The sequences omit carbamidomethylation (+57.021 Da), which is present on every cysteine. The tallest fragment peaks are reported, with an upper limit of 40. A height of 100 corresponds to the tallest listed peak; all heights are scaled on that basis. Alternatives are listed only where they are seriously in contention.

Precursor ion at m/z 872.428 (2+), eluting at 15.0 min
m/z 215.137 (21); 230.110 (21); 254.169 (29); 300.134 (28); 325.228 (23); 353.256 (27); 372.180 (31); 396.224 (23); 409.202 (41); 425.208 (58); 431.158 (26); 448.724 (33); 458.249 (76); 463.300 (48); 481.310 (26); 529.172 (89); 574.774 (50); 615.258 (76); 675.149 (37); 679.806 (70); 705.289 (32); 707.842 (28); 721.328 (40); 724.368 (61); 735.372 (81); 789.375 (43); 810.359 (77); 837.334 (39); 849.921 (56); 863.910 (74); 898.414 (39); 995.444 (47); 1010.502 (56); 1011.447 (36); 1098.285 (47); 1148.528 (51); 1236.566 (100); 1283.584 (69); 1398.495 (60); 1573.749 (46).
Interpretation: GPIQLSHNYNYGPAGR
Estimated probability: 90%
PTMs: none | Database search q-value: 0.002 | Precursor neutral mass: 1742.841 Da | Residues whose order the peaks leave open: G1-Q4, L5-S6, N8-Y9, N10-R16
Peak identities:
m/z 215.137 (21) <n/a>; 230.110 (21) <n/a>; 254.169 (29) <n/a>; 300.134 (28) <n/a>; 325.228 (23) <n/a>; 353.256 (27) <n/a>; 372.180 (31) <n/a>; 396.224 (23) <b4>; 409.202 (41) <n/a>; 425.208 (58) <n/a>; 431.158 (26) <n/a>; 448.724 (33) <n/a>; 458.249 (76) <n/a>; 463.300 (48) <n/a>; 481.310 (26) <n/a>; 529.172 (89) <n/a>; 574.774 (50) <y10(2+)>; 615.258 (76) <n/a>; 675.149 (37) <n/a>; 679.806 (70) <n/a>; 705.289 (32) <n/a>; 707.842 (28) <n/a>; 721.328 (40) <n/a>; 724.368 (61) <n/a>; 735.372 (81) <n/a>; 789.375 (43) <n/a>; 810.359 (77) <n/a>; 837.334 (39) <n/a>; 849.921 (56) <n/a>; 863.910 (74) <precursor-17(2+)>; 898.414 (39) <n/a>; 995.444 (47) <n/a>; 1010.502 (56) <b9>; 1011.447 (36) <y9>; 1098.285 (47) <n/a>; 1148.528 (51) <y10>; 1236.566 (100) <n/a>; 1283.584 (69) <n/a>; 1398.495 (60) <n/a>; 1573.749 (46) <n/a>.

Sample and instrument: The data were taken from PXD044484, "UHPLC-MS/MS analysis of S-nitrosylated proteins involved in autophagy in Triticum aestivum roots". Organism: Triticum aestivum. Sample conditions: strain: Kazanskaya Yubileinaya; material: root tips; extract: water-soluble proteins, in-gel trypsin digest of excised gel band. The protein sample was treated with trypsin for digestion. Spectra from timsTOF Pro 2.